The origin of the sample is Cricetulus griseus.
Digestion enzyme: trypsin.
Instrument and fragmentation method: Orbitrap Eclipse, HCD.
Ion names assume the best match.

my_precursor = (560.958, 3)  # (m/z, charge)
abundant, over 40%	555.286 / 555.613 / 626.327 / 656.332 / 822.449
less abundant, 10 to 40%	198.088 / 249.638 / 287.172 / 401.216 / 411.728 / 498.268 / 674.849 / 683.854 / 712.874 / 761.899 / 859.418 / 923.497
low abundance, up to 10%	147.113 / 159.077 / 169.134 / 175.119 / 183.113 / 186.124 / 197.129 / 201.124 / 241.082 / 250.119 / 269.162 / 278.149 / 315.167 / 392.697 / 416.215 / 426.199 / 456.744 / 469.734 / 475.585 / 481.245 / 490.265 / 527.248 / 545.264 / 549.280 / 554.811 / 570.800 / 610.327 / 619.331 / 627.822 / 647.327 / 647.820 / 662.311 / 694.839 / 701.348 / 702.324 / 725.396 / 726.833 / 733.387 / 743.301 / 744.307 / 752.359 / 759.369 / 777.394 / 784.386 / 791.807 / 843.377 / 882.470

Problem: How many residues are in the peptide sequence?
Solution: 17 residues in total.

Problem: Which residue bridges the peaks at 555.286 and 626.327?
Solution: Measured gap 71.041 versus residue mass 71.037: a match to alanine (A).

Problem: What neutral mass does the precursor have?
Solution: Multiplying (m/z − 1.00728) by 3 gives a neutral mass of 1679.852 Da.

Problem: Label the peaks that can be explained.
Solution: 175.119 [y1 +R], 401.216 [y3 +PE], 498.268 [y4 +P], 249.638 [y4²⁺], 555.286 [y5 +G], 278.149 [y5²⁺], 626.327 [y6 +A], 725.396 [y7 +V], 822.449 [y8 +P], 411.728 [y8²⁺], 923.497 [y9 +T], 554.811 [y11²⁺ +GK], 619.331 [y12²⁺ +E], 683.854 [y13²⁺ +E], 733.387 [y14²⁺ +V], 761.899 [y15²⁺ +G], 159.077 [b2 +GT], 315.167 [b4 +GV], 859.418 [b9], 481.245 [y4-NH3], 610.327 [y12-H2O²⁺], 674.849 [y13-H2O²⁺], 198.088 [b3-H2O], 426.199 [b5-H2O], 469.734 [b10-H2O²⁺], 287.172 [a4], 169.134 [internal-PV-CO], 186.124 [internal-GK], 197.129 [internal-PV], 416.215 [internal-EGKT]

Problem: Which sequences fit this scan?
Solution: GTGVEEGKTPVAGPPER
Probability: 99%

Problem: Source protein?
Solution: Mediator of DNA damage checkpoint protein 1 (H671_1g3329, A0A061ILQ8), residues 386 to 402; the same sequence is also encoded elsewhere (other genes: 1).

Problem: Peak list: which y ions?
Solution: y1, y3, y4, y5, y6, y7, y8, y9, y11, y12, y13, y14 and y15.